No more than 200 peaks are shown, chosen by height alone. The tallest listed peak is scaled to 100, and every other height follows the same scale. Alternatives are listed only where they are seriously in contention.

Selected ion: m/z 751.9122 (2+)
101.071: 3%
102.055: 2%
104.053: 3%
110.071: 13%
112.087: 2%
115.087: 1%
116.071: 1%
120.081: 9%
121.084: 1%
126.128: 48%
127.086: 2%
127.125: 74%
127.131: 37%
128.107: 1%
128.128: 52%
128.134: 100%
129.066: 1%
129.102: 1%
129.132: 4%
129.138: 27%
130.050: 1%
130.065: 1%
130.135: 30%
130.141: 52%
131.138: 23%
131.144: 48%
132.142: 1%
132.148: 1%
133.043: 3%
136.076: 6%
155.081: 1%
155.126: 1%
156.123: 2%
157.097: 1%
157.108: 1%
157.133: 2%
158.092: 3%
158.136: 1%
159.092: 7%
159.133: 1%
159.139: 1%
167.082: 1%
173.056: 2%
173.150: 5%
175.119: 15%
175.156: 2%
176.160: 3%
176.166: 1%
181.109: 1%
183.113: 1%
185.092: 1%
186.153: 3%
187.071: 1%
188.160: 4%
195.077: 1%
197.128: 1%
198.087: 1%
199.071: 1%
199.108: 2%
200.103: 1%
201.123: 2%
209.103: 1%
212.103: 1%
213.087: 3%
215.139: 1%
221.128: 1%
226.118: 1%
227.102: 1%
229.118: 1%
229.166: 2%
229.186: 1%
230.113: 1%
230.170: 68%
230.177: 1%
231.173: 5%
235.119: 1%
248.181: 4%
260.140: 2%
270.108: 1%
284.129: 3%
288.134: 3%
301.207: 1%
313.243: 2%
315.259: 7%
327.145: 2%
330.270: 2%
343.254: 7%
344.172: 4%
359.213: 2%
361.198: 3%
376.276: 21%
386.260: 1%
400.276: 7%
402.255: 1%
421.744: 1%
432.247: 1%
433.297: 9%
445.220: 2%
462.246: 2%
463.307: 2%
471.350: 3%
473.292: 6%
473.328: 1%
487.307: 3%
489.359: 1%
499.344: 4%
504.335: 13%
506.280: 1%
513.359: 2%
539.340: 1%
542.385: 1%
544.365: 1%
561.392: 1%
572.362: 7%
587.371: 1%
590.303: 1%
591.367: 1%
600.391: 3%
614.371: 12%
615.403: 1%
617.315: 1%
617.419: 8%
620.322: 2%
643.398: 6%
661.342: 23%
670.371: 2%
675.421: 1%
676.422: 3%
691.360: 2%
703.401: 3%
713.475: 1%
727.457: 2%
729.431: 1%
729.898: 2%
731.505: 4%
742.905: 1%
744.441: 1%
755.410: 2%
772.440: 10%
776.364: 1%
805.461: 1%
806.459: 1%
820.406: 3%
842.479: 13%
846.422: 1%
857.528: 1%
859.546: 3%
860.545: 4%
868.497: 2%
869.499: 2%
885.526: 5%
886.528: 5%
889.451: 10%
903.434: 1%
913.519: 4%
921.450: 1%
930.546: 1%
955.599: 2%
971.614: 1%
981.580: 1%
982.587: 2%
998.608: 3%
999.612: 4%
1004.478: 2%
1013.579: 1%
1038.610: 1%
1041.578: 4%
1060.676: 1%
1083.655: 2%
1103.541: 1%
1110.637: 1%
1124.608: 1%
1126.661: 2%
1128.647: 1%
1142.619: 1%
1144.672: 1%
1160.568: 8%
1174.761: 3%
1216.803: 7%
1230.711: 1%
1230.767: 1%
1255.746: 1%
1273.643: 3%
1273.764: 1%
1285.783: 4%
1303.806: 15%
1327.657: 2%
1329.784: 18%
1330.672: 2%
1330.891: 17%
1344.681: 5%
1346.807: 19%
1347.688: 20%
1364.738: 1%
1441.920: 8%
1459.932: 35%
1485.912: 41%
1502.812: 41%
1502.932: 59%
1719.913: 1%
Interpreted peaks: 175.119 y1 +R | 361.198 y2 +W | 462.246 y3 +T | 590.303 y4 +Q | 661.342 y5 +A | 776.364 y6 +D | 889.451 y7 +L | 1004.478 y8 +D | 1103.541 y9 +V | 1160.568 y10 +G | 343.254 b1 +(+229.16)-L | 400.276 b2 +G | 499.344 b3 +V | 614.371 b4 +D | 727.457 b5 +L | 842.479 b6 +D | 913.519 b7 +A | 1041.578 b8 +Q | 1142.619 b9 +T | 157.108 y1-H2O | 158.092 y1-NH3 | 344.172 y2-NH3 | 445.220 y3-NH3 | 1124.608 b9-H2O | 315.259 a1 | 471.350 a3 | 885.526 a7 | 1013.579 a8 | 742.905 p-H2O 2+ | 1502.812 p | 101.071 Imm-Q | 112.087 Imm-R-NH3 | 159.092 Imm-W | 230.170 whole tag | 126.128 reporter ion | 127.125 reporter ion | 127.131 reporter ion | 128.128 reporter ion | 128.134 reporter ion | 129.132 reporter ion | 129.138 reporter ion | 130.135 reporter ion | 130.141 reporter ion | 131.138 reporter ion | 131.144 reporter ion | 132.142 reporter ion iso1 | 132.148 reporter ion iso1 | 231.173 whole tag iso1 | 886.528 a7 iso1
Interpretation: (+229.16)-LGVDLDAQTWR (99%)
Modifications: a TMT 6/10/11-plex tag on the N-terminus | Theoretical neutral mass: 1501.8092 Da | Mass error: +0.4 ppm | Bonds covered: 10 of 10 | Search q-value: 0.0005 | Protein match: Trifunctional purine biosynthetic protein adenosine-3 (GART, P22102) | Protein positions: 698-708 | Measured neutral mass: 1501.810 Da

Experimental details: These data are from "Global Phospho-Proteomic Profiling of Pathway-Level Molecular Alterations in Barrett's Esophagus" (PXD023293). The analysed material came from Homo sapiens. Recorded for this sample: material: esophageal biopsy; multiplexed: Barrett's esophagus, paired adjacent normal and non-Barrett's control biopsies. enzyme=trypsin. Acquired on Q Exactive HF-X. The peak lists were processed by MaxQuant, which moves fragments of known charge to their 1+ m/z.